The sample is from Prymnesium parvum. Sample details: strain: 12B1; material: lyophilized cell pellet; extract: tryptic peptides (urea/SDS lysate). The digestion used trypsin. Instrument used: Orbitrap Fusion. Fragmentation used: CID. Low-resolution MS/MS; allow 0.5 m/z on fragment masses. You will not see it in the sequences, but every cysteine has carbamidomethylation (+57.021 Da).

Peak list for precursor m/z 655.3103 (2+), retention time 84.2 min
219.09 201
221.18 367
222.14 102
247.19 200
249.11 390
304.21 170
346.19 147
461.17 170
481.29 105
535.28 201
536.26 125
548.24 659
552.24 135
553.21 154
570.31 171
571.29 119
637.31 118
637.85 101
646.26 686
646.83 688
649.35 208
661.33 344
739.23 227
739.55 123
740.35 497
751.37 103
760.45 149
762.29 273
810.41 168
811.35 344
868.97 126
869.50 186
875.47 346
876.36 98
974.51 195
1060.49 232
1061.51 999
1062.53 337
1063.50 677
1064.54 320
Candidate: FVGMDVLSDGNR
Estimated confidence: secure
Share of listed intensity explained: 42%; Bond coverage: 8 of 11; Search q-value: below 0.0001; Protein: isoleucine--tRNA ligase (AB1Y20_015614, A0AB34JXM8); Position in protein: 414-425; Protein's organism: Prymnesium parvum; Order not shown by the fragments: F1-V2, G10-R12
Labelled peaks: {"219.09": "a_2", "247.19": "b_2", "304.21": "b_3", "346.19": "y_3", "461.17": "y_4", "548.24": "y_5", "646.26": "p-H2O^2+", "649.35": "b_6", "661.33": "y_6", "760.45": "y_7", "762.29": "b_7", "875.47": "y_8", "876.36": "y_8 isotope", "1063.50": "y_10", "1064.54": "y_10 isotope"}